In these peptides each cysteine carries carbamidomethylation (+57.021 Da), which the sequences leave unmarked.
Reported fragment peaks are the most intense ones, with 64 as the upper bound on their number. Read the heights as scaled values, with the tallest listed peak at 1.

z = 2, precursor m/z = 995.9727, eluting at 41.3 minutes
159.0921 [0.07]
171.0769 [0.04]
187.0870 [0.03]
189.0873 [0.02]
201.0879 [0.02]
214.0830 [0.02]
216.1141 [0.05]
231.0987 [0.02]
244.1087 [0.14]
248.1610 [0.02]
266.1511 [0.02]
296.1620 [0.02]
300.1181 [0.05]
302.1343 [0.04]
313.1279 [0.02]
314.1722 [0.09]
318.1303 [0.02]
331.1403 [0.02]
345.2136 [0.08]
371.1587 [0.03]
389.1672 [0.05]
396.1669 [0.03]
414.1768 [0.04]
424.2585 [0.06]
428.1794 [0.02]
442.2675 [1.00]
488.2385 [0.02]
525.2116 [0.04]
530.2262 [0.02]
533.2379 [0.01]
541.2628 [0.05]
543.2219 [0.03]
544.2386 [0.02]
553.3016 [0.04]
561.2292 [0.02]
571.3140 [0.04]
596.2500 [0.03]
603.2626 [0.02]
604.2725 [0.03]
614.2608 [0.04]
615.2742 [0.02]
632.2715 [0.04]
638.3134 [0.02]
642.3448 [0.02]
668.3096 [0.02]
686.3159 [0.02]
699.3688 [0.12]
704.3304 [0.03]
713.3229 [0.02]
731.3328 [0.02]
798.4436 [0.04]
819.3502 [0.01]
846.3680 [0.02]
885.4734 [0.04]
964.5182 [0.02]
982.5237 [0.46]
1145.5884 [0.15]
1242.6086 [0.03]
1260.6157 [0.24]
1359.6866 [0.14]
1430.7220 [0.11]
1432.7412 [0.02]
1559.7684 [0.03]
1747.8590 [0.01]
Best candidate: GWSTEAVDYPSVGAEPPTK (confidence 0.99)
Cleavages seen: 16 of 18
Assigned peaks:
159.0921 W immonium
171.0769 int ST-H2O
189.0873 int ST
201.0879 int EA
216.1141 a2
231.0987 int TE
244.1087 b2
248.1610 y2
296.1620 int PPT
300.1181 int STE-H2O
302.1343 int TEA
313.1279 b3-H2O
318.1303 int STE
331.1403 b3
345.2136 y3
389.1672 int STEA
414.1768 b4-H2O
424.2585 y4-H2O
442.2675 y4
533.2379 a5
541.2628 int PSVGAE
543.2219 b5-H2O
553.3016 y5-H2O
561.2292 b5
571.3140 y5
604.2725 a6
614.2608 b6-H2O
632.2715 b6
642.3448 y6
699.3688 y7
713.3229 b7-H2O
731.3328 b7
798.4436 y8
846.3680 b8
885.4734 y9
964.5182 y10-H2O
982.5237 y10
1145.5884 y11
1242.6086 y12-H2O
1260.6157 y12
1359.6866 y13
1430.7220 y14
1559.7684 y15
1747.8590 y17

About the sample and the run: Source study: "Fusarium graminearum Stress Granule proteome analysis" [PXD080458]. Source organism: Fusarium graminearum. Conditions of this sample: extract: stress granule-enriched fraction. Proteins were subjected to digestion with trypsin. Instrument used: Q Exactive.